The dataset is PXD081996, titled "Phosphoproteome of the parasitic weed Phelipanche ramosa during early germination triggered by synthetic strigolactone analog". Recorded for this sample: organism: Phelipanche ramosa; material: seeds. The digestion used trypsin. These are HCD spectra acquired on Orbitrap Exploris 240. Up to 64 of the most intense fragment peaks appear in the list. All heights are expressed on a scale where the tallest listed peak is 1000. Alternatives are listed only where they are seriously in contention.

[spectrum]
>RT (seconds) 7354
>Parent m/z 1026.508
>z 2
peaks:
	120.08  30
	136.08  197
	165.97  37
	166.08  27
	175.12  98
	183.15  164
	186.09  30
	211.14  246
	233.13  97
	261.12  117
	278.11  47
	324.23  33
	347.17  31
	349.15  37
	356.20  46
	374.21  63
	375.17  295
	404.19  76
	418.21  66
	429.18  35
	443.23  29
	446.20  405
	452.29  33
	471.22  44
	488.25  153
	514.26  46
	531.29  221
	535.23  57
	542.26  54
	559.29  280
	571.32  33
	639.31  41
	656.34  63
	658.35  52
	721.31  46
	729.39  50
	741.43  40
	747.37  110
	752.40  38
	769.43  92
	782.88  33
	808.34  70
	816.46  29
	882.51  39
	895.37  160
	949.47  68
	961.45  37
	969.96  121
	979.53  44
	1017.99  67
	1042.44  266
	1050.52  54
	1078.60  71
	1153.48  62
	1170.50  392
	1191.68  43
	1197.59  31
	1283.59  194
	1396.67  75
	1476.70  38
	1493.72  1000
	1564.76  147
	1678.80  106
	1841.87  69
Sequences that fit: {"LPYNAPLIQFSSWMGGDR": "50%", "IPYNAPLIQFSSWMGGDR": "50%"}
Mass alone cannot separate the I and L versions.
Precursor neutral mass: 2051.001 Da
Peaks accounted for (best match): 120.08 [F immonium]; 136.08 [Y immonium]; 175.12 [y1]; 183.15 [a2]; 186.09 [internal NA]; 211.14 [b2]; 233.13 [internal PY-CO]; 261.12 [internal PY]; 278.11 [internal YN]; 324.23 [internal PLI]; 347.17 [y3]; 349.15 [internal YNA]; 356.20 [b3-H2O]; 374.21 [b3]; 375.17 [internal PYN]; 404.19 [y4]; 446.20 [internal PYNA]; 452.29 [internal PLIQ]; 471.22 [b4-NH3]; 488.25 [b4]; 531.29 [a5]; 535.23 [y5]; 542.26 [b5-NH3]; 559.29 [b5]; 639.31 [b6-NH3]; 656.34 [b6]; 721.31 [y6]; 741.43 [a7]; 747.37 [y13 2+]; 752.40 [b7-NH3]; 769.43 [b7]; 782.88 [y14 2+]; 808.34 [y7]; 882.51 [b8]; 895.37 [y8]; 961.45 [y17-NH3 2+]; 969.96 [y17 2+]; 1017.99 [parent-NH3 2+]; 1042.44 [y9]; 1153.48 [y10-NH3]; 1170.50 [y10]; 1283.59 [y11]; 1396.67 [y12]; 1476.70 [y13-NH3]; 1493.72 [y13]; 1564.76 [y14]; 1678.80 [y15]; 1841.87 [y16]